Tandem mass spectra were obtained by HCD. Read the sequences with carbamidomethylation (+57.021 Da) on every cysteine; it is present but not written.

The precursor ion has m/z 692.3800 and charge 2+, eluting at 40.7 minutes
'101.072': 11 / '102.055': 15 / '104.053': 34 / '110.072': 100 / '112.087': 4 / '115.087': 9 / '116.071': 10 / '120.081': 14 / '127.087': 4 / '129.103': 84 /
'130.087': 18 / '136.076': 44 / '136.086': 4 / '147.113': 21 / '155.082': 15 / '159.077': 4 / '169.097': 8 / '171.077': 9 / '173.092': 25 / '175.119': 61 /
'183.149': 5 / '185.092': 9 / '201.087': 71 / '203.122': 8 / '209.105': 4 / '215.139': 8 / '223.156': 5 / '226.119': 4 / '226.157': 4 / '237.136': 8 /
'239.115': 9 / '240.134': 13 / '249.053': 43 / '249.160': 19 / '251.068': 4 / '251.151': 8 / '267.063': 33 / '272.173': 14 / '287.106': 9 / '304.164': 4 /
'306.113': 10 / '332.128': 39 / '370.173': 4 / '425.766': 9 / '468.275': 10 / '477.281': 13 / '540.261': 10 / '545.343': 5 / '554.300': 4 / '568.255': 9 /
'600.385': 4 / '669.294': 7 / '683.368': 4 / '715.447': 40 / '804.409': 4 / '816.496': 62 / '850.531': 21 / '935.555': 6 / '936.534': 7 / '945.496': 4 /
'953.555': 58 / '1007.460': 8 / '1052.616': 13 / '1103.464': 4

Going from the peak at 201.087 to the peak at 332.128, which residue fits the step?
The interval measures 131.041 and matches methionine (M), residue mass 131.040.

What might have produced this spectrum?
#1 AEMVHTGLKLER (prob. 0.99)

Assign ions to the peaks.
{"immonium H": 110.072, "b2": 201.087, "y7": 816.496, "y1": 175.119, "y8": 953.555, "y6": 715.447, "b3": 332.128, "immonium M": 104.053, "a2": 173.092, "immonium E": 102.055, "y8^2+": 477.281, "y9": 1052.616, "y8-18^2+": 468.275, "a5": 540.261, "b5": 568.255, "internal HT": 239.115, "internal VH": 237.136, "y8-17": 936.534, "y4": 545.343, "y2": 304.164, "p-18^2+": 683.368, "immonium R-17": 112.087, "internal TG": 159.077}

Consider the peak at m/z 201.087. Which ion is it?
m/z 201.087 corresponds to b2, i.e. the first 2 residues (AE), charge 1+.

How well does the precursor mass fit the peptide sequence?
The deviation from the calculated m/z of 692.3743 is +8.3 ppm.